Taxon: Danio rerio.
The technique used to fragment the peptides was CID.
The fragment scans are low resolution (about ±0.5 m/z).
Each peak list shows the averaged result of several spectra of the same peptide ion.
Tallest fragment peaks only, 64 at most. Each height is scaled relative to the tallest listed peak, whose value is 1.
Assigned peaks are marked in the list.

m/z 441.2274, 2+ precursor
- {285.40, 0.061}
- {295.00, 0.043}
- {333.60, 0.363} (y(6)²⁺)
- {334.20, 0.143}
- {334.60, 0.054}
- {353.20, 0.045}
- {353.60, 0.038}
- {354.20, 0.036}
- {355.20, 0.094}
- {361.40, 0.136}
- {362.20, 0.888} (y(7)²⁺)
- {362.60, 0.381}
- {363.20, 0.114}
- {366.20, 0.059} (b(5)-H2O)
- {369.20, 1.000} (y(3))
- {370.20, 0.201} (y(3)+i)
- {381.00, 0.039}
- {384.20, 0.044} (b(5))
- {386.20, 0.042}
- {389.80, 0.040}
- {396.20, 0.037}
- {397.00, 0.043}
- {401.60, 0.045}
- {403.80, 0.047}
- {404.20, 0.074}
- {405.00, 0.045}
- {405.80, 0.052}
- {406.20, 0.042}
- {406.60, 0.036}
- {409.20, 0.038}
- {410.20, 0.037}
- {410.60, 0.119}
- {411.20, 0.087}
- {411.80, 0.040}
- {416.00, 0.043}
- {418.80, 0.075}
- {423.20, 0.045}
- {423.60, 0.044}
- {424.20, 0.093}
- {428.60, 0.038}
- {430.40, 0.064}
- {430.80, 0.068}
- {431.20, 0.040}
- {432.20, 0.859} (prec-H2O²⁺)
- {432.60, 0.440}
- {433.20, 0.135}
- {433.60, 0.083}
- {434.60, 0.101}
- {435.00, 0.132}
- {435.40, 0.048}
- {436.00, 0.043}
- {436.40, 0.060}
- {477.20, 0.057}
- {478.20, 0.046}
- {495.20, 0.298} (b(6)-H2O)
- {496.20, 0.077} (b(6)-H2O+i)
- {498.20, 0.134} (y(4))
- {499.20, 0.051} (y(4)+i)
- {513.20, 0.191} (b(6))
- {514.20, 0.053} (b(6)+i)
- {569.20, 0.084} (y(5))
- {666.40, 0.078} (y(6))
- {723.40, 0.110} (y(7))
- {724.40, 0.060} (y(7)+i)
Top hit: ASGPAEPPR (prob. 99%)
Calculated monoisotopic mass: 880.4403 Da
Intensity explained: 55%
Cleavages seen: 5 of 8
Protein match: L-lactate dehydrogenase B-A chain (ldhba, Q9PVK4)
Position in protein: 13-21
Protein's organism: Danio rerio